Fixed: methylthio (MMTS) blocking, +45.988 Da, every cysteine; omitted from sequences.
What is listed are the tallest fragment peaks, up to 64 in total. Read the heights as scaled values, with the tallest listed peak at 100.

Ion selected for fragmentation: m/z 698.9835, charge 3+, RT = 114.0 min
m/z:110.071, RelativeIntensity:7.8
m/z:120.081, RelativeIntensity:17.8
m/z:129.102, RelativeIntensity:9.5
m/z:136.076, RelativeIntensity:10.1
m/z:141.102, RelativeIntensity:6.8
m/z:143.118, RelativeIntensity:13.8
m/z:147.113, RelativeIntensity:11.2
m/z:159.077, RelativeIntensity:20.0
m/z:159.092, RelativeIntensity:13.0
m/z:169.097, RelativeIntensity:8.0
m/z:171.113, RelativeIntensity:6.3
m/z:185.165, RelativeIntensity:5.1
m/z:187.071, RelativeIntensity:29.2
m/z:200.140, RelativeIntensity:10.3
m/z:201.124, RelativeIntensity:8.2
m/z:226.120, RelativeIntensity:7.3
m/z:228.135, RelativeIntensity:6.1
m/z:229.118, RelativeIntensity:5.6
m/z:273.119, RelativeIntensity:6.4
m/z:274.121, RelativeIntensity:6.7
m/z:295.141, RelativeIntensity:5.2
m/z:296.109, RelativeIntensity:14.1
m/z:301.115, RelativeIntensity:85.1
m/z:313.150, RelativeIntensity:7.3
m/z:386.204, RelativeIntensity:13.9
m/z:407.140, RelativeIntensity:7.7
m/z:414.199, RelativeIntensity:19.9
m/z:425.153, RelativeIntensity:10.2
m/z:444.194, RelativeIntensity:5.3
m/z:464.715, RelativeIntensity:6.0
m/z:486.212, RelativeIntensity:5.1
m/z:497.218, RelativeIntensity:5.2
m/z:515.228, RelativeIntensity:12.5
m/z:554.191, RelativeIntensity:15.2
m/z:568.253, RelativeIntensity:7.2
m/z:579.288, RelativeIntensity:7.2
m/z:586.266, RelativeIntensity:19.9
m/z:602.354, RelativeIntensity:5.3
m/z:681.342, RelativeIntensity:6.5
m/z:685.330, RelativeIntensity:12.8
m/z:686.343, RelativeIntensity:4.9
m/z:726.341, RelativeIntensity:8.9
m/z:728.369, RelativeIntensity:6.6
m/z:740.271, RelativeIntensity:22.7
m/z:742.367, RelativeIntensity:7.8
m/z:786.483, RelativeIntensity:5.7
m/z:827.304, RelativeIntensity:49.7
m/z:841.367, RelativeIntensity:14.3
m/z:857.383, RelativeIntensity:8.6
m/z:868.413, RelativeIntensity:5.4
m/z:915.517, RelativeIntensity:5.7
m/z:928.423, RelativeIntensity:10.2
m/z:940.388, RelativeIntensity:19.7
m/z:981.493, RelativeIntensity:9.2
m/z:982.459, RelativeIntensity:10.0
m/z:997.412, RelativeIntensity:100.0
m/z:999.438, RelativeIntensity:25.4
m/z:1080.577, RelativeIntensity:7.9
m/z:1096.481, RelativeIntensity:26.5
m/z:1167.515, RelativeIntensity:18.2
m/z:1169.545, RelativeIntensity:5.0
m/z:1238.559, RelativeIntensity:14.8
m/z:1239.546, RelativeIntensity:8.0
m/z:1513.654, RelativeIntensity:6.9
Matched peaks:
147.113,y1+
296.109,y2+
425.153,y3+
554.191,y4+
740.271,y5+
827.304,y6+
940.388,y7+
997.412,y8+
1096.481,y9+
1167.515,y10+
1238.559,y11+
1513.654,y14+
841.367,y16++
187.071,b2+
301.115,b3+
414.199,b4+
726.341,b8+
857.383,b9+
928.423,b10+
129.102,y1-H2O+
407.140,y3-H2O+
159.077,a2+
273.119,a3+
386.204,a4+
141.102,internal-PA-CO
143.118,internal-AV-CO
169.097,internal-PA
171.113,internal-AV
200.140,internal-NL-CO
201.124,internal-LS
226.120,internal-PAG
228.135,internal-NL
274.121,internal-SW
313.150,internal-PAGS
444.194,internal-PAGSM
515.228,internal-PAGSMA
159.092,imm W
First choice: DANLPAGSMAAVGLSWEECK
Posterior probability: 99%
Molecular formula: C88H139N23O30S3 | Calculated monoisotopic mass: 2093.9220 Da | Precursor mass error: +3.2 ppm | Backbone bonds with an ion: 16 of 19 | Order not shown by the fragments: D1-A2, P5-A6, G7-S8

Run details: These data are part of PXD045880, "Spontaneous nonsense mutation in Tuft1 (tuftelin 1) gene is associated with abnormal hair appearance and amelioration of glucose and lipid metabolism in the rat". Sampled organism(s): Rattus norvegicus. Recorded for this sample: strain: BXH6 recombinant inbred; material: liver; genotype: wild type. The peptides result from digestion with trypsin. The instrument was Orbitrap Exploris 480, and the fragmentation method was HCD.